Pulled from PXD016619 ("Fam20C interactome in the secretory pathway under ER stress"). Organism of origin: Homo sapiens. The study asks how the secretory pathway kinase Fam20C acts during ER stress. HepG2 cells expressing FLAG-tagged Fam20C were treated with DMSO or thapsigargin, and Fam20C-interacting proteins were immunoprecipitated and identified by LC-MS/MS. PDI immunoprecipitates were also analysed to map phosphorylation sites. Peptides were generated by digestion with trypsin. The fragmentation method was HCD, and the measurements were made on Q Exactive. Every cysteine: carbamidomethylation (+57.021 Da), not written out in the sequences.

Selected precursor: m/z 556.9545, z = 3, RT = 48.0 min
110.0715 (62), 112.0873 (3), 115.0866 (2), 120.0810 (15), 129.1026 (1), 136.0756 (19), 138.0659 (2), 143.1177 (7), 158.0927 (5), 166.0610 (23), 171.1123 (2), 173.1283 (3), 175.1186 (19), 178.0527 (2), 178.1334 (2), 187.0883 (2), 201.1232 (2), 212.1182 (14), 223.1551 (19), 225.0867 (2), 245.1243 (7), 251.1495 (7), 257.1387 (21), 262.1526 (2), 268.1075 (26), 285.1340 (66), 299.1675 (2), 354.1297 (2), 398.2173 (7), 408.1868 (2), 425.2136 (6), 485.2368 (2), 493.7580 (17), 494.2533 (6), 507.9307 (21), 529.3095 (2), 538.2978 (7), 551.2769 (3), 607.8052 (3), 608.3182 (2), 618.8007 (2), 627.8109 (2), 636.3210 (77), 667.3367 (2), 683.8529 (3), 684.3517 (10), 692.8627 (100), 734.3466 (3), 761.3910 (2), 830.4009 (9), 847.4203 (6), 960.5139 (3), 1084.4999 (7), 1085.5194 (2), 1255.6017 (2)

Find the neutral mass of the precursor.
Neutral mass: 1667.842 Da; formula: (m/z − 1.00728) × 3.

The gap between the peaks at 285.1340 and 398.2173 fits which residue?
Difference 113.0833, in line with leucine or isoleucine (L/I) (residue mass 113.0841).

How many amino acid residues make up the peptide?
A total of 13 residues.

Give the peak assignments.
175.1186 [y1+] | 262.1526 [y2+] | 425.2136 [y3+] | 538.2978 [y4+] | 667.3367 [y5+] | 830.4009 [y6+] | 493.7580 [y7++] | 607.8052 [y9++] | 636.3210 [y10++] | 692.8627 [y11++] | 761.3910 [y12++] | 507.9307 [y12+++] | 285.1340 [b2+] | 398.2173 [b3+] | 158.0927 [y1-NH3+] | 245.1243 [y2-NH3+] | 408.1868 [y3-NH3+] | 485.2368 [y7-NH3++] | 1084.4999 [y8-NH3+] | 627.8109 [y10-NH3++] | 683.8529 [y11-H2O++] | 684.3517 [y11-NH3++] | 257.1387 [a2+] | 143.1177 [internal-IG-CO] | 171.1123 [internal-IG] | 223.1551 [internal-HI-CO] | 251.1495 [internal-HI] | 110.0715 [imm H] | 112.0873 [imm R-NH3] | 120.0810 [imm F] | 136.0756 [imm Y]

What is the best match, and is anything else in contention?
FHIGIN(deam)RYELYSR (0.99)